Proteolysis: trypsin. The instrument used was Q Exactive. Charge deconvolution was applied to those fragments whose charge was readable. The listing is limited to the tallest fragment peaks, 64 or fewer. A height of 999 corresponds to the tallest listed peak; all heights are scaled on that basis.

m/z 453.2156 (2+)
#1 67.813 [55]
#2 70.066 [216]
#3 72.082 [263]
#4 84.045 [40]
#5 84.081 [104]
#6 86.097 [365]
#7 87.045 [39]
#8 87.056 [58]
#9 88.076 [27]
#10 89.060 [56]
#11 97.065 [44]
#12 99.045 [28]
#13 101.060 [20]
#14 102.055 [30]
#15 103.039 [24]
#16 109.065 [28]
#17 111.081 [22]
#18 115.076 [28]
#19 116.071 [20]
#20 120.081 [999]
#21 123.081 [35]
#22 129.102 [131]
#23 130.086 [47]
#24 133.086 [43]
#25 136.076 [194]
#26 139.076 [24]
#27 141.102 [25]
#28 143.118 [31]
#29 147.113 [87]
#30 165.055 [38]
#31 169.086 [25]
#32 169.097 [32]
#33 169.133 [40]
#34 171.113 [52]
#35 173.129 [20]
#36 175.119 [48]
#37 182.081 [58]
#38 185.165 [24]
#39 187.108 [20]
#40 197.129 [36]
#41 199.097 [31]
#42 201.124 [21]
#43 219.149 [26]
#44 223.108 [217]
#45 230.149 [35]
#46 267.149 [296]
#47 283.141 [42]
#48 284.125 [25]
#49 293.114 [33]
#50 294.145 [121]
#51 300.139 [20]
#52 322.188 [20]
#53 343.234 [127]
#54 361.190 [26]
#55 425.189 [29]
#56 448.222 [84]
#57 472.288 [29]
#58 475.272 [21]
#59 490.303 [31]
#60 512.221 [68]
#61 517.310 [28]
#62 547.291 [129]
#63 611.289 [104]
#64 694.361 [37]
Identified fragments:
- 72.082: Imm-V
- 84.081: Imm-K-NH3
- 120.081: Imm-F
- 129.102: y1-H2O
- 130.086: y1-NH3
- 147.113: y1
- 230.149: y2-CH4SO
- 267.149: a2
- 294.145: y2
- 361.190: y3-CH4SO
- 425.189: y3
- 448.222: y4-CH4SO
- 512.221: y4
- 547.291: y5-CH4SO
- 611.289: y5
- 694.361: y6-CH4SO
Match: FFVSMM(ox)K
Chance of being right: 0.90
Other candidates: FFVSM(ox)MK (0.05)
Formula: C42H64N8O10S2
Calculated monoisotopic mass: 904.4187 Da
Precursor error: -2.2 ppm
Intensity explained: 50%
Cleavages seen: 5 of 6
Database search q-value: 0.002
Residues whose order the peaks leave open: none